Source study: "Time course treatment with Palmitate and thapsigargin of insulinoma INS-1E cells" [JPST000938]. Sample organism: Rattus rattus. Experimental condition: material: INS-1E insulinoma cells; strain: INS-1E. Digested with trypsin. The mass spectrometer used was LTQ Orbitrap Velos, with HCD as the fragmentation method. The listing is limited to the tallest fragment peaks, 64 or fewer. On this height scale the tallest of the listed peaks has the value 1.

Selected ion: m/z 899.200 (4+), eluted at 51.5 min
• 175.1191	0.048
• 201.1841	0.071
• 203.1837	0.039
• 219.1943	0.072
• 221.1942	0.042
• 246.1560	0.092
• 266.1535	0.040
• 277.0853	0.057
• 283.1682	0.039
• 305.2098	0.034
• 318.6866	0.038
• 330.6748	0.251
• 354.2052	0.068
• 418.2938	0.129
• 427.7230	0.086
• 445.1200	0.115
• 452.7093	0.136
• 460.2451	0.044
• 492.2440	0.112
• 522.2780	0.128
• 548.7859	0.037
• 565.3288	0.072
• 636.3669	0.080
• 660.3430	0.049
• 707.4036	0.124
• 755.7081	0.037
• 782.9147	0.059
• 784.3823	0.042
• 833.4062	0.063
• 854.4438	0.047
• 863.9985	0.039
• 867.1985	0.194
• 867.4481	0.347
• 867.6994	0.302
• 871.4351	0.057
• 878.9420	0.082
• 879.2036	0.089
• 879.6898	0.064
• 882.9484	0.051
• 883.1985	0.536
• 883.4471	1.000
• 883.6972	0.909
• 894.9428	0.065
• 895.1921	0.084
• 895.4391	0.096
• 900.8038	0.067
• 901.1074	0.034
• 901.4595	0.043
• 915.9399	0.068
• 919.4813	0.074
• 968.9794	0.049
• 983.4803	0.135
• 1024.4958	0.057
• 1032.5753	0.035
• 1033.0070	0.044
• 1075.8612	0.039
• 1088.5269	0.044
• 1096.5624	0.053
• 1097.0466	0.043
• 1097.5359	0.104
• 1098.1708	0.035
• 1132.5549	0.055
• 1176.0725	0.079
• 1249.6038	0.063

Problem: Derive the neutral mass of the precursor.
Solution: 3592.771 Da = 4 × (m/z − 1.00728).

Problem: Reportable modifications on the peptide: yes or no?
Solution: Yes, namely an iTRAQ 8-plex tag on the N-terminus, oxidation on M2, oxidation on M5 and an iTRAQ 8-plex tag on K17.

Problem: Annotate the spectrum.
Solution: y(1) +R at 175.1191 | y(2) +A at 246.1560 | y(4)++ +RE at 266.1535 | y(5) +E at 660.3430 | y(5)++ at 330.6748 | y(7)++ +ED at 452.7093 | y(10)++ +IK[+304.2054]D at 782.9147 | y(10)+++ at 522.2780 | y(13)++ +QED at 968.9794 | y(14)++ +Q at 1033.0070 | y(15)++ +Q at 1097.0466 | y(16)++ +A at 1132.5549 | y(17)++ +S at 1176.0725 | y(17)+++ at 784.3823 | y(18)++ +F at 1249.6038 | y(18)+++ at 833.4062 | b(1) +[+304.2054]-L at 418.2938 | b(2) +M[+15.9949] at 565.3288 | b(3) +A at 636.3669 | b(4) +A at 707.4036 | b(5) +M[+15.9949] at 854.4438 | b(6) +E at 983.4803 | b(7) +I at 1096.5624 | y(14)-NH3++ at 1024.4958 | y(15)-NH3++ at 1088.5269 | b(6)-CH4SO at 919.4813 | b(7)-CH4SO at 1032.5753 | p-CH4SO++++ at 883.1985 | p-NH3++++ at 894.9428 | intact tag at 305.2098 | p-CH4SO++++ M+1 at 883.4471 | p-CH4SO++++ M+2 at 883.6972 | p-NH3++++ M+1 at 895.1921 | p-NH3++++ M+2 at 895.4391 | y(15)++ M+1 at 1097.5359

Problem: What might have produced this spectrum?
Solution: [+304.2054]-LM[+15.9949]AAM[+15.9949]EIFSAQQQEDIK[+304.2054]DEDEREAR
ID confidence: confident

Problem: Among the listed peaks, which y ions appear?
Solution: y1, y2, y4, y5, y7, y10, y13, y14, y15, y16, y17 and y18.

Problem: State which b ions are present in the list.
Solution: b1, b2, b3, b4, b5, b6 and b7.

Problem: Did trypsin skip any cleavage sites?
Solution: The missed-cleavage count is 2, with no cut after K17 and R22.